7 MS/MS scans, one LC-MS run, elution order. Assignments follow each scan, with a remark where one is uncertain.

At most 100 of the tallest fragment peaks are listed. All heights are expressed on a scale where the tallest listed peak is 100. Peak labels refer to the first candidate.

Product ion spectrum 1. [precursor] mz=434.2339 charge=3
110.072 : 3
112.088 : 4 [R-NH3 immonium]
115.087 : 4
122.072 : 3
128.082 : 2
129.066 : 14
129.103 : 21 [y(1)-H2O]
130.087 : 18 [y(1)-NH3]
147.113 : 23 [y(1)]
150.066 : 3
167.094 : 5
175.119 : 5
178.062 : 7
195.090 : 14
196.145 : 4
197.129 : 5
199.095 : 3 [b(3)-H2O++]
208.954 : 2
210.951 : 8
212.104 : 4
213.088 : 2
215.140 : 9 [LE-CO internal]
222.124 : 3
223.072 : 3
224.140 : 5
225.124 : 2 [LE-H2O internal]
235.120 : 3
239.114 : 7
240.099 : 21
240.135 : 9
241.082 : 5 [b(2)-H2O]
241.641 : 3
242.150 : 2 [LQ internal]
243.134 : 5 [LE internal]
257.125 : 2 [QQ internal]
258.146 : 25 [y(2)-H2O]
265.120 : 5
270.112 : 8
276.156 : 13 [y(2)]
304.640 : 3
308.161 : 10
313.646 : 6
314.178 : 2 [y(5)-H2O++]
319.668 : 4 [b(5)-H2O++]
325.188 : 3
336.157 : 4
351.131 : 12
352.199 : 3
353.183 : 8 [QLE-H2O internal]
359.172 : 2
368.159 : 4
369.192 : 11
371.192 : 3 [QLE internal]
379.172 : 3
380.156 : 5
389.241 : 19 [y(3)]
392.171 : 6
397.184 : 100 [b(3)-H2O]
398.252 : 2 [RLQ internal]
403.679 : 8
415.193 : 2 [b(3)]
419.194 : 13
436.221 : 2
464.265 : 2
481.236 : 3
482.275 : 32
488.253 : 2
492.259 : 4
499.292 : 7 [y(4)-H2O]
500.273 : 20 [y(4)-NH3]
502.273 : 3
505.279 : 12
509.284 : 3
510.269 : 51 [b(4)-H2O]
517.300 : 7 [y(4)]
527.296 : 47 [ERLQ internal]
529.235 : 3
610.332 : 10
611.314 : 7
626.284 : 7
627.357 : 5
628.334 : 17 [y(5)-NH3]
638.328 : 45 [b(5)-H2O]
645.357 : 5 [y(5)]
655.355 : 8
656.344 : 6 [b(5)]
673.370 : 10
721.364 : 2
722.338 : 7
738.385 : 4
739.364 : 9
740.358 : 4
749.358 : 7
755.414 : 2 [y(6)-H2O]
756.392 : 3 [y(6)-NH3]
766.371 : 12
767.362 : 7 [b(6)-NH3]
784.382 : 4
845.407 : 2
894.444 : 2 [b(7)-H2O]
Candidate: EERLQQQLEK
Posterior probability: 99%
Molecular formula: C54H93N17O20
Matched intensity: 55%
Cleavages seen: 6 of 9

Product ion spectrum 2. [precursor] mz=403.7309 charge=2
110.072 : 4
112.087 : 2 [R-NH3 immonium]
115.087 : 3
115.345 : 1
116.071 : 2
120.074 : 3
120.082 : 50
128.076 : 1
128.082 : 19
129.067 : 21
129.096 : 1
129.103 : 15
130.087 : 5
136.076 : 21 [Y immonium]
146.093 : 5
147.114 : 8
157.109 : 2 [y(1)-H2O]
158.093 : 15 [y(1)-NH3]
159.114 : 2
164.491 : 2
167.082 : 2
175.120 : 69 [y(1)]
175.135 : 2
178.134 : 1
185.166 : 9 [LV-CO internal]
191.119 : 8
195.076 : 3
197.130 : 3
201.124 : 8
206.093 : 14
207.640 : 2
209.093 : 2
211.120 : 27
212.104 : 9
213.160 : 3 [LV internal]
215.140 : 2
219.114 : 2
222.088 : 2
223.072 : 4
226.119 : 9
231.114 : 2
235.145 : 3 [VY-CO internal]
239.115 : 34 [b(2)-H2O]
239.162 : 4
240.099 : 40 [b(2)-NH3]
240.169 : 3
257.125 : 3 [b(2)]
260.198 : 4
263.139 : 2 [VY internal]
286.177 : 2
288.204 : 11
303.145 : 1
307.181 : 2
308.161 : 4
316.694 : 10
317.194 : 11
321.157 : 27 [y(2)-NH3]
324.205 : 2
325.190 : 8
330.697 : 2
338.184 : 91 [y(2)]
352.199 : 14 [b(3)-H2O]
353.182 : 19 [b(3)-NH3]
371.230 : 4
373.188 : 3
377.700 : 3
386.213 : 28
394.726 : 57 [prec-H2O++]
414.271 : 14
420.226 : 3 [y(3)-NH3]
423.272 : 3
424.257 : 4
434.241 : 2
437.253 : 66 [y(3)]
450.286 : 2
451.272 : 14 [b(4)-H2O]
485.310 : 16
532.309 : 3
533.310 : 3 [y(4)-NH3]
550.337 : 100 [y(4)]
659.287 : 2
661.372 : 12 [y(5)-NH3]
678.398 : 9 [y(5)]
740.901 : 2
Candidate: QQLVYR
Posterior probability: 95%
Molecular formula: C36H59N11O10
Matched intensity: 61%
Cleavages seen: 5 of 5

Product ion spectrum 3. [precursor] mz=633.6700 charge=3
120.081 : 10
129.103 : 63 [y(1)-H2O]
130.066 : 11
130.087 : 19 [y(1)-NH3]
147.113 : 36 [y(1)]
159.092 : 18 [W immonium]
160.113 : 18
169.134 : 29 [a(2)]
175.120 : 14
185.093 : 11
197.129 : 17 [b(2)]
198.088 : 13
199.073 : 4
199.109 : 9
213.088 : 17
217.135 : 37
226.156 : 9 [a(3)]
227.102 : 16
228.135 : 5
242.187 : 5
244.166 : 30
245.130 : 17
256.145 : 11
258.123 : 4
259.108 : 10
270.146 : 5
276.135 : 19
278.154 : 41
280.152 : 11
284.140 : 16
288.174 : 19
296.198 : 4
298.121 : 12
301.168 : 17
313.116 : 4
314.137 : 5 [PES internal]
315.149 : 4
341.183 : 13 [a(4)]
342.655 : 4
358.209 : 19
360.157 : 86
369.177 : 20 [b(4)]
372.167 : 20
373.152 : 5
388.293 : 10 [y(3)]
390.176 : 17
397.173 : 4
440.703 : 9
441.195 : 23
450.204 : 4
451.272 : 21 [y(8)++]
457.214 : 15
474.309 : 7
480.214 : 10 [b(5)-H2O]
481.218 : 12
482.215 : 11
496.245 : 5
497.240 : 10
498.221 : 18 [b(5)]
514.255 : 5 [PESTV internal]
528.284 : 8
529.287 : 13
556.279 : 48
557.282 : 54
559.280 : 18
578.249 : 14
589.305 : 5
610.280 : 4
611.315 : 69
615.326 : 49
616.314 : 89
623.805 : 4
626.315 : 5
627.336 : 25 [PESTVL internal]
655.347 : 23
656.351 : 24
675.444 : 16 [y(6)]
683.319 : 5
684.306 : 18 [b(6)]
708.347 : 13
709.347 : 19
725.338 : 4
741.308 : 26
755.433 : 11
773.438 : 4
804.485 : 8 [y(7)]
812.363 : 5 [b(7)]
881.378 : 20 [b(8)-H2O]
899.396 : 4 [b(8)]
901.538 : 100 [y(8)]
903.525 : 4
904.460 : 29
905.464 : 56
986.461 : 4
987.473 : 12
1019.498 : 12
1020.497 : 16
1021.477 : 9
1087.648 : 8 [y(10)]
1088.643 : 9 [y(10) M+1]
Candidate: PVGDQ[+0.9840]WQSVPESTVLKK
Posterior probability: 85%
Close rivals: PVGDQWQ[+0.9840]SVPESTVLKK (prob. 15%)
Molecular formula: C85H135N21O28
Matched intensity: 28%
Cleavages seen: 11 of 16

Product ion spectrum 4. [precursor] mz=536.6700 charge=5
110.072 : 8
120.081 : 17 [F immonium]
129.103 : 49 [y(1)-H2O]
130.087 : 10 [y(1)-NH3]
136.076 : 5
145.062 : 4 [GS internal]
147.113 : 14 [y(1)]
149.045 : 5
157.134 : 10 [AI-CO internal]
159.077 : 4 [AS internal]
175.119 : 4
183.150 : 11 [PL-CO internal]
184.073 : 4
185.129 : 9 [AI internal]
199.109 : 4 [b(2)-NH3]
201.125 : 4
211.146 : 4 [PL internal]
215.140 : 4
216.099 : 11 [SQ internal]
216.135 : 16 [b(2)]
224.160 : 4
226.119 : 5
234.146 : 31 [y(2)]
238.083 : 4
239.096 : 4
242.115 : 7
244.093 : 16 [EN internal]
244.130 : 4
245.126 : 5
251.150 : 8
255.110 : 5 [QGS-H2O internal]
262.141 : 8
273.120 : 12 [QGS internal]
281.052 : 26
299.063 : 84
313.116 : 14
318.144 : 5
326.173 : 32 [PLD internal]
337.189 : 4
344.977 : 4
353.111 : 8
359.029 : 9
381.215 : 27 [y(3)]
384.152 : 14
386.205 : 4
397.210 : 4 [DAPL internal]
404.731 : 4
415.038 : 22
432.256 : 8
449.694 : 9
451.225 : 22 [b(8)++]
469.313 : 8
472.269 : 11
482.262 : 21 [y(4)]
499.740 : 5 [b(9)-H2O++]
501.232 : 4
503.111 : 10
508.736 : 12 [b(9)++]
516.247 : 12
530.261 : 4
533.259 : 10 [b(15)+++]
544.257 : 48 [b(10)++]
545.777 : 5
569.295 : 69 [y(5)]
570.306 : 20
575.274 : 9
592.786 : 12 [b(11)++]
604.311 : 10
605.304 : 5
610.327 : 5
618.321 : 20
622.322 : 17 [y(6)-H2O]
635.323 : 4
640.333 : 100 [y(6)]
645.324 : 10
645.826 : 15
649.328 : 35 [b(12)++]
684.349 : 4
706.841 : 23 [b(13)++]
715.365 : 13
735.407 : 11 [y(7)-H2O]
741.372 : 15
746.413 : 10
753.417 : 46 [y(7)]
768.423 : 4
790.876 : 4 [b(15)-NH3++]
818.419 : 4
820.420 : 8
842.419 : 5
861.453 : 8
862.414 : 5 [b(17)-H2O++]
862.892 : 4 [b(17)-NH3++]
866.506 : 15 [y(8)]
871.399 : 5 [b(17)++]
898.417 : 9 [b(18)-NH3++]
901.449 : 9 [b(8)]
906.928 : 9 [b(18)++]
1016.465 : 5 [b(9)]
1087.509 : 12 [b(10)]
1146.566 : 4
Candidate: KSQENKGEDAPLDQGSGAILASTFSK via the M+1 peak
Posterior probability: 65%
Close rivals: KSQENKGEDAPLDQ[+0.9840]GSGAILASTFSK (prob. 20%)

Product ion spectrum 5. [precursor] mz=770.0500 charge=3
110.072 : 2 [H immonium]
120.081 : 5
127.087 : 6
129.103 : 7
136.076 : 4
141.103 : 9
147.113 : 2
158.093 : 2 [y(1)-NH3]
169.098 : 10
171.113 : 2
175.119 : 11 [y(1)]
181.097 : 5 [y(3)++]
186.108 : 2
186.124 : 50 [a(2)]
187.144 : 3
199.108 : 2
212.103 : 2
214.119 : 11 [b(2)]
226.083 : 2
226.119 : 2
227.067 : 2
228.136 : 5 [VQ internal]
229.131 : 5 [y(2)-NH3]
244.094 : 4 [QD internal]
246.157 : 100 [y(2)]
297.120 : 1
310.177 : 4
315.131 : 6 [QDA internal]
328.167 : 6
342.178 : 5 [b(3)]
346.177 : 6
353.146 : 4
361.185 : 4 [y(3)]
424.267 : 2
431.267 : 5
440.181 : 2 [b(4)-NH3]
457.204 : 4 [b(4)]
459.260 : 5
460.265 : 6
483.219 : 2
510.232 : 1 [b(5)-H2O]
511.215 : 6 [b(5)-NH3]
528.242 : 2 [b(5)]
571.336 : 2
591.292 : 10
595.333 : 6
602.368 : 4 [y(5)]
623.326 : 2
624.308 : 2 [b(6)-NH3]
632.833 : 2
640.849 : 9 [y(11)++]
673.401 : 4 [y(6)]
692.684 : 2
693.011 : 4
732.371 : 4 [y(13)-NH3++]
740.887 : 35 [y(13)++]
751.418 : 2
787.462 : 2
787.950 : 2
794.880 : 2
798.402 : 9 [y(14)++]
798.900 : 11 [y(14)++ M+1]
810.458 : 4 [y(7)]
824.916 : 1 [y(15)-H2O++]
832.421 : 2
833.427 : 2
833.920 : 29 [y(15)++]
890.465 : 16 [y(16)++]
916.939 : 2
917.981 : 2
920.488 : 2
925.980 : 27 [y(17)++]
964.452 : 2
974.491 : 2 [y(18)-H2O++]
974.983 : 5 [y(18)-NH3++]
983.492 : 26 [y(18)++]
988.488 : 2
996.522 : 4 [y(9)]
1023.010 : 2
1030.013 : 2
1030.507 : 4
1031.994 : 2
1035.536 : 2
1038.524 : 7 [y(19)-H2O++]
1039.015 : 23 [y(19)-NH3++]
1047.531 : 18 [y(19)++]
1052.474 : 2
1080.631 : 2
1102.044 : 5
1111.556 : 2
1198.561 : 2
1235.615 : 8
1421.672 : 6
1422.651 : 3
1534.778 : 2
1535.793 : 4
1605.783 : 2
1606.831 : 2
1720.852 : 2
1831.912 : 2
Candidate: NVQDAIADAEQRGEHALKDAR via the M+1 peak
Posterior probability: 90%
Molecular formula: C94H155N33O35
Matched intensity: 70%
Cleavages seen: 15 of 20

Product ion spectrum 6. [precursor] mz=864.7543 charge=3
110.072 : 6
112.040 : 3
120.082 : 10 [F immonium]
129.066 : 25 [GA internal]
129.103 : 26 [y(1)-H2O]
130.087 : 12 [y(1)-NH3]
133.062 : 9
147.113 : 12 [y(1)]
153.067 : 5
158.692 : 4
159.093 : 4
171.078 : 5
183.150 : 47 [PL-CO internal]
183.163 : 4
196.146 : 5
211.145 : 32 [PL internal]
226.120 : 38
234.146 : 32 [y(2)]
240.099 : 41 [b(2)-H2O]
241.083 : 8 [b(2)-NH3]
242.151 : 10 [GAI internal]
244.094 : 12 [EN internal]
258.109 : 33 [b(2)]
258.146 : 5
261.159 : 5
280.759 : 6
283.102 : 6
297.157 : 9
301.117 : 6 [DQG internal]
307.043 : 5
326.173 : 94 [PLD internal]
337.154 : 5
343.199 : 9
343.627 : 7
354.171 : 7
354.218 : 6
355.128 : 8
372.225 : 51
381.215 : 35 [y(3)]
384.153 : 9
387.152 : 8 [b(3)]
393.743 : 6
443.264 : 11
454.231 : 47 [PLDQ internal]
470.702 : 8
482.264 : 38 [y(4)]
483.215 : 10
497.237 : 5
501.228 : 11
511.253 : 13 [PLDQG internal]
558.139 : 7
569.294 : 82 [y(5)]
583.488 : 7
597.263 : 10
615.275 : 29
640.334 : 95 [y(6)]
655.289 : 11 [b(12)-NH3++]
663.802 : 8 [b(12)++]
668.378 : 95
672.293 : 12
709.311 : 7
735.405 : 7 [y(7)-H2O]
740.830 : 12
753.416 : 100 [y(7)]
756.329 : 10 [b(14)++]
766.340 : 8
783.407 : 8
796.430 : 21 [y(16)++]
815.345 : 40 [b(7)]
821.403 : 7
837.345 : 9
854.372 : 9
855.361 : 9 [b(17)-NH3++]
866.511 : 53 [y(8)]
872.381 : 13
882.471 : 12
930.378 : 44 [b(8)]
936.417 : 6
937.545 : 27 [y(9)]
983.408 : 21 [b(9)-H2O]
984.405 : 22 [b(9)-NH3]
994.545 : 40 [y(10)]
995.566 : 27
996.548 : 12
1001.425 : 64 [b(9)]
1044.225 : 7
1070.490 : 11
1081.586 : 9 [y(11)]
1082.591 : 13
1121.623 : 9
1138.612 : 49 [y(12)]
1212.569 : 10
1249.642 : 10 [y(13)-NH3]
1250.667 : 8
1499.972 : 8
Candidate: [+42.0106]-SQENKGEDAPLDQGSGAILASTFSK
Posterior probability: 99%
Molecular formula: C109H174N30O43
Matched intensity: 67%
Cleavages seen: 18 of 24

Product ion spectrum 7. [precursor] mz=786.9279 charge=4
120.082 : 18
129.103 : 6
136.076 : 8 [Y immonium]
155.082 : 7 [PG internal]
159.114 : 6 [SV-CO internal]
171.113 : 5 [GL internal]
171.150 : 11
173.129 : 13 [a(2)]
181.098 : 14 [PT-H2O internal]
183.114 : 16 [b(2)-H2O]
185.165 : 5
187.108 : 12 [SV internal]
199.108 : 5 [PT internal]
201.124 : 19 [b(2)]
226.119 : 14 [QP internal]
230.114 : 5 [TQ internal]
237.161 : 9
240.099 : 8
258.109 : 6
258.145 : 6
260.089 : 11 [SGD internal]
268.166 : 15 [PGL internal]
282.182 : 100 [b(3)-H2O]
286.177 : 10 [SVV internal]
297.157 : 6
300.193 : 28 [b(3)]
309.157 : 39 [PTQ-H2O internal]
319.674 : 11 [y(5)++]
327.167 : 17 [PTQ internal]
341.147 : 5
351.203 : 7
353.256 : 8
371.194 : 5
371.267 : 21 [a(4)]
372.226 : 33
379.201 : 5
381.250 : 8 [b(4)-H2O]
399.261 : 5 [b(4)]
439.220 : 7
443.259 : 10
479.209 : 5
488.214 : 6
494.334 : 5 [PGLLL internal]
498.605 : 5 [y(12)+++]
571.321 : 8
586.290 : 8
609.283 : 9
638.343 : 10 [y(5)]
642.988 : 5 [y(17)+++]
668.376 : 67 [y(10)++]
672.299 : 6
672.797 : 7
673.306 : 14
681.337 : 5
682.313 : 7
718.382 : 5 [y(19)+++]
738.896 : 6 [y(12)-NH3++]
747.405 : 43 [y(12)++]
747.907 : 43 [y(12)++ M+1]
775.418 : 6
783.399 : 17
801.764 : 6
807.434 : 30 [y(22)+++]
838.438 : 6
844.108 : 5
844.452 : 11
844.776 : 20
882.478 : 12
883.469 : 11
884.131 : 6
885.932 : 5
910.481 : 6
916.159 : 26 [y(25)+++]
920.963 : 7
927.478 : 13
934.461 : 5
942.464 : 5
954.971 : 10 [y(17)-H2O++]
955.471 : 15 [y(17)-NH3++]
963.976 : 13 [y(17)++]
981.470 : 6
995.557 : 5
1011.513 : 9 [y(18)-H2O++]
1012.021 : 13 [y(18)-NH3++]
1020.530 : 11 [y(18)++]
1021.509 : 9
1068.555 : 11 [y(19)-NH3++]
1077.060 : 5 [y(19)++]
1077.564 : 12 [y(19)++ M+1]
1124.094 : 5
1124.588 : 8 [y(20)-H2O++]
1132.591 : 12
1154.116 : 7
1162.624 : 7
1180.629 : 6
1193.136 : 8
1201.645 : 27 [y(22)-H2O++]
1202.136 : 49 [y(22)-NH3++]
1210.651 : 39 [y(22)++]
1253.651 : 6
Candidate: ISVVPTQPGLLLSSSGDGTLRLWEYRSGR
Posterior probability: 90%
Molecular formula: C139H226N40O43
Matched intensity: 66%
Cleavages seen: 10 of 28

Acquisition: Sample organism: Homo sapiens. The proteins were cleaved with trypsin. Peptides were fragmented with HCD.